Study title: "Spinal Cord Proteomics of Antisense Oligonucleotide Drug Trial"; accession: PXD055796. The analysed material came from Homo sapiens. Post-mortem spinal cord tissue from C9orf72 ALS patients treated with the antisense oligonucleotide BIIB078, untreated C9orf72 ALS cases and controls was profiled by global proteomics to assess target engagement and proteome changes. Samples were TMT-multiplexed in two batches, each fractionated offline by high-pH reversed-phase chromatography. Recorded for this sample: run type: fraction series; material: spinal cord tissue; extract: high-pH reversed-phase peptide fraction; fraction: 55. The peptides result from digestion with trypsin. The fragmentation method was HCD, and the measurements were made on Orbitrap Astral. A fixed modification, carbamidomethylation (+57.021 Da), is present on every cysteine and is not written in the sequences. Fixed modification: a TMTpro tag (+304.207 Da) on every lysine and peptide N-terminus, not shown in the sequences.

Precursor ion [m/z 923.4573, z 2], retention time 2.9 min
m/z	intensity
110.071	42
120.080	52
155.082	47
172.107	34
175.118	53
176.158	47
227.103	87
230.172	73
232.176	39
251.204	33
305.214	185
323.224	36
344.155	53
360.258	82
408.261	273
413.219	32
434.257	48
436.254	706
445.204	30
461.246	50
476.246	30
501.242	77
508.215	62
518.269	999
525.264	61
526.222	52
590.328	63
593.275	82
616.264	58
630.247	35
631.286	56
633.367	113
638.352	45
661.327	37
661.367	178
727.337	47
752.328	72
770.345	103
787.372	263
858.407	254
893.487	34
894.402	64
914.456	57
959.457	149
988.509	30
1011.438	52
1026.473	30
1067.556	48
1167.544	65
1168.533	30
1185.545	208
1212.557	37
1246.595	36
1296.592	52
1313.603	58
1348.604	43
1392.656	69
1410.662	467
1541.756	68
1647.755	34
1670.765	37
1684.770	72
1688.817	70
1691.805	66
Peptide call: MPGAPETAPGDGAGASR
How sure: confident
PTMs: only the fixed ones
Formula: C70[13C]7H125N21[15N]2O27S
Theoretical neutral mass: 1844.9012 Da
Explained intensity: 73%
Cleavages seen: 10 of 16
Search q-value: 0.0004
Source protein: Rho-associated protein kinase 2 (ROCK2, O75116)
Protein's organism: Homo sapiens
Precursor neutral mass: 1844.900 Da
Stretches of unproven order: P5-E6, P9-D11, A13-S16
What each peak is:
110.071	42	n/a
120.080	52	n/a
155.082	47	int. PG
172.107	34	n/a
175.118	53	y1
176.158	47	n/a
227.103	87	int. PE
230.172	73	n/a
232.176	39	n/a
251.204	33	n/a
305.214	185	whole tag
323.224	36	n/a
344.155	53	n/a
360.258	82	n/a
408.261	273	a1
413.219	32	n/a
434.257	48	n/a
436.254	706	b1
445.204	30	n/a
461.246	50	y5
476.246	30	n/a
501.242	77	y6-NH3
508.215	62	n/a
518.269	999	y6
525.264	61	n/a
526.222	52	n/a
590.328	63	b3
593.275	82	y13++
616.264	58	y7-NH3
630.247	35	n/a
631.286	56	n/a
633.367	113	a4
638.352	45	n/a
661.327	37	n/a
661.367	178	b4
727.337	47	n/a
752.328	72	n/a
770.345	103	y9-NH3
787.372	263	y9
858.407	254	y10
893.487	34	n/a
894.402	64	n/a
914.456	57	precursor-H2O++
959.457	149	y11
988.509	30	b7
1011.438	52	n/a
1026.473	30	n/a
1067.556	48	n/a
1167.544	65	y13-H2O
1168.533	30	y13-NH3
1185.545	208	y13
1212.557	37	n/a
1246.595	36	n/a
1296.592	52	y15-NH3
1313.603	58	y15
1348.604	43	n/a
1392.656	69	y16-H2O
1410.662	467	y16
1541.756	68	n/a
1647.755	34	n/a
1670.765	37	n/a
1684.770	72	n/a
1688.817	70	n/a
1691.805	66	n/a